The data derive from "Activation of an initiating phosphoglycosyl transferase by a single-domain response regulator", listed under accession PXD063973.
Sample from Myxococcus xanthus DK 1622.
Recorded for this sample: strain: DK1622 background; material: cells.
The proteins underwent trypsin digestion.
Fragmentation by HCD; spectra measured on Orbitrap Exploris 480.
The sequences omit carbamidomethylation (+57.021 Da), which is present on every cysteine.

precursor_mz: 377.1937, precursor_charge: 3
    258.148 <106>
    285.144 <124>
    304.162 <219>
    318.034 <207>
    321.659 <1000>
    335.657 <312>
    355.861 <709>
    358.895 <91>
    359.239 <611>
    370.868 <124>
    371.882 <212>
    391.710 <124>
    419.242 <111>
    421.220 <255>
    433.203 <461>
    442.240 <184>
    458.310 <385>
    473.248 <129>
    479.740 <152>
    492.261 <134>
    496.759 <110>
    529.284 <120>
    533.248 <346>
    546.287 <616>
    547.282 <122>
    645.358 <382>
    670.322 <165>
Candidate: M(ox)VTHVIEER (0.99)
PTMs: oxidation on M1
Theoretical neutral mass: 1128.5597 Da
Mass error: -0.4 ppm
Intensity explained: 39%
Backbone bonds with an ion: 6 of 8
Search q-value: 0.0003
Observed mass: 1128.559 Da
Stretches of unproven order: M1-V2, E8-R9
Peak assignments: 304.16 y2, 433.20 y3, 546.29 y4, 645.36 y5, 391.71 y6^2+, 442.24 y7^2+, 421.22 b4-CH4SO, 355.86 precursor-CH4SO^3+